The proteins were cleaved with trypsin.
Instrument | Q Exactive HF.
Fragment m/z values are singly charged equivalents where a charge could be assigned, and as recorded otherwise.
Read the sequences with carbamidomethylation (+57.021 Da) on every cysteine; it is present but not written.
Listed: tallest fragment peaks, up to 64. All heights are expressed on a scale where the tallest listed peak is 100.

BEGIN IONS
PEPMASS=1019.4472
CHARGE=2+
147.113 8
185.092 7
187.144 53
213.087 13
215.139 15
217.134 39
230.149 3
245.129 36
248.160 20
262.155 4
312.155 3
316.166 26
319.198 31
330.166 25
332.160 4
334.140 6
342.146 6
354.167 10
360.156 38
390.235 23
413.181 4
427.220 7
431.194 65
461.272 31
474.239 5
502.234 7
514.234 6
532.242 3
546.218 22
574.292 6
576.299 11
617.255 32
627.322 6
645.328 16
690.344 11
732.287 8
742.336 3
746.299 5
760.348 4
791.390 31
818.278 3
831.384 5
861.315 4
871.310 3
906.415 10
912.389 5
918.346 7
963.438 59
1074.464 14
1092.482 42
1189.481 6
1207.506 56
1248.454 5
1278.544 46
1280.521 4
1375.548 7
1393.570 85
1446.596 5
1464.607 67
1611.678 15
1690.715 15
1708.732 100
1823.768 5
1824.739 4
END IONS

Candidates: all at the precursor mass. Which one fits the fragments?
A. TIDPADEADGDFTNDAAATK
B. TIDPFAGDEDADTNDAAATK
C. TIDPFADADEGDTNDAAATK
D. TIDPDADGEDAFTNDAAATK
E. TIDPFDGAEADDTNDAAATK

Answer: C, TIDPFADADEGDTNDAAATK. Matched fragment ions of the b and y series: 16 for A, 21 for B, 26 for C, 15 for D and 19 for E.

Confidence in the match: 99%
Ion assignments:
147.113,y1
185.092,internal-DP-CO
187.144,a2
213.087,internal-DP
215.139,b2
217.134,internal-PF-CO
230.149,y2-H2O
245.129,internal-PF
248.160,y2
312.155,b3-H2O
316.166,internal-PFA
319.198,y3
330.166,b3
334.140,internal-FAD
360.156,internal-DPF
390.235,y4
427.220,b4
431.194,internal-DPFA
461.272,y5
574.292,b5
576.299,y6
617.255,internal-PFADAD
645.328,b6
690.344,y7
742.336,b7-H2O
760.348,b7
791.390,y8
831.384,b8
906.415,y9
912.389,y18²⁺
963.438,y10
1074.464,y11-H2O
1092.482,y11
1207.506,y12
1278.544,y13
1393.570,y14
1446.596,y15-H2O
1464.607,y15
1611.678,y16
1690.715,y17-H2O
1708.732,y17
1823.768,y18